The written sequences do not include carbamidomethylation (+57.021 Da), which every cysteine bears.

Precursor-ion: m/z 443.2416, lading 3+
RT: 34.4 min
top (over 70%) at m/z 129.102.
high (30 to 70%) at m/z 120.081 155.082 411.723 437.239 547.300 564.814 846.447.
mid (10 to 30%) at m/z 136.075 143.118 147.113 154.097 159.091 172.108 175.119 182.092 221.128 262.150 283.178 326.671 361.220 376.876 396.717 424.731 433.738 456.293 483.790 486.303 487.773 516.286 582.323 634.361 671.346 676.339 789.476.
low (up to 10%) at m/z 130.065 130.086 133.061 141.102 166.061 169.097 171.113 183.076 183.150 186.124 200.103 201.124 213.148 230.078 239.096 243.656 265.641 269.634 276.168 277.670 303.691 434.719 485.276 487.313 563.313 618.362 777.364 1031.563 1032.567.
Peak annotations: y1 +R at 175.119, y2 +S at 262.150, y3 +V at 361.220, y4 +W at 547.300, y5 +E at 676.339, y7 +GL at 846.447, y8++ +K at 487.773, y9 +G at 1031.563, y9++ at 516.286, y10++ +P at 564.814, y10+++ at 376.876, b2 +QA at 200.103, y4-NH3++ at 265.641, b2-H2O at 182.092, b2-NH3 at 183.076, b7-H2O at 634.361, a2 at 172.108, precursor-H2O+++ at 437.239, int. PGK at 283.178, int. PGKGLE at 582.323, Imm-W at 159.091, y9 isotope at 1032.567
Peptide matches:
#1 QAPGKGLEWVSR	secure
Backbone bonds with an ion: 9 of 11 | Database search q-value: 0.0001 | From protein: Ig-like domain-containing protein (A0A8P4GAY4) | Residues: 54-65 | Observed mass: 1326.703 Da | Order not fixed by the main ion series: Q1-A2, G6-L7

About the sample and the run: Taxon: Dicentrarchus labrax. Sample details: material: blood serum. The protein sample was treated with trypsin for digestion. The mass spectrometer was Orbitrap Exploris 480.